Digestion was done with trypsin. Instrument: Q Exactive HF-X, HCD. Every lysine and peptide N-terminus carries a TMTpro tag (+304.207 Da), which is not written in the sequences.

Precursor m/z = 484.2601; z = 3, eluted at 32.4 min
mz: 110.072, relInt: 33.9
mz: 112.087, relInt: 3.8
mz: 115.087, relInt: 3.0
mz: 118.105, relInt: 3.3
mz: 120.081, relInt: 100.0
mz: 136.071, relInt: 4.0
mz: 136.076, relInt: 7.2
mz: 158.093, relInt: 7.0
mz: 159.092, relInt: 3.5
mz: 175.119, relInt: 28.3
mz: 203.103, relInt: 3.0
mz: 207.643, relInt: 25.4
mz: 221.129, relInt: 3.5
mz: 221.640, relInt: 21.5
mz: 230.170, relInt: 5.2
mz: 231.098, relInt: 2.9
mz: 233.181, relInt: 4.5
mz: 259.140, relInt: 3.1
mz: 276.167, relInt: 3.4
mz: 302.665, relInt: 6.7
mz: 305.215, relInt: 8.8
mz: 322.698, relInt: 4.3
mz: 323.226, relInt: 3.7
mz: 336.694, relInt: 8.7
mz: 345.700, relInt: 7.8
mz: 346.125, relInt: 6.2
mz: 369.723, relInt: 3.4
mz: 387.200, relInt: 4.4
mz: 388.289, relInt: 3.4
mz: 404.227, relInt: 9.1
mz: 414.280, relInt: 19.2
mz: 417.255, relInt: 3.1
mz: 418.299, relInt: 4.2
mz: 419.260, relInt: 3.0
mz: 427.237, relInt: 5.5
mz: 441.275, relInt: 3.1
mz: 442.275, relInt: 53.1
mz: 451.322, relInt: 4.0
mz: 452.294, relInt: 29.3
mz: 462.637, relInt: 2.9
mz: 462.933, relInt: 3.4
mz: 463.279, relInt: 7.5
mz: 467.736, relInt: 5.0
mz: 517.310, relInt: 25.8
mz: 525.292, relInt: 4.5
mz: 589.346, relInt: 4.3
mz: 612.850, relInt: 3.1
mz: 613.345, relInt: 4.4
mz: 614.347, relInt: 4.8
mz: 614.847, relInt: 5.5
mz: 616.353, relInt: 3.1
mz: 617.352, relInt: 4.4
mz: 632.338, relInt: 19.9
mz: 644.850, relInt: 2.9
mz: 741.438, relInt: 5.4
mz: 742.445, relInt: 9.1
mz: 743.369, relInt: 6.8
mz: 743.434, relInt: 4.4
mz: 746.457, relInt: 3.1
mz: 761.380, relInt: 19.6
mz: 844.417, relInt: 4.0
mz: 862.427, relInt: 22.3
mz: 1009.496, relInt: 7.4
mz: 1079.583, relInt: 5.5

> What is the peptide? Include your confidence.
HFTEDIQTR
Probability: 0.99
Alternatives: nothing close

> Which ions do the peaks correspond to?
120.081 imm(F), 442.275 b1, 110.072 imm(H), 175.119 y1, 517.310 y4, 862.427 y7, 221.640 b1^2, 632.338 y5, 761.380 y6, 414.280 a1, 404.227 y3, 305.215 intact tag, 336.694 b3-18^2, 345.700 b3^2, 1009.496 y8, 158.093 y1-17, 743.369 y6-18, 346.125 internal TED, 467.736 b5^2, 387.200 y3-17, 589.346 b2, 844.417 y7-18, 112.087 imm(R-17), 276.167 y2, 259.140 y2-17, 203.103 internal TE-28, 231.098 internal TE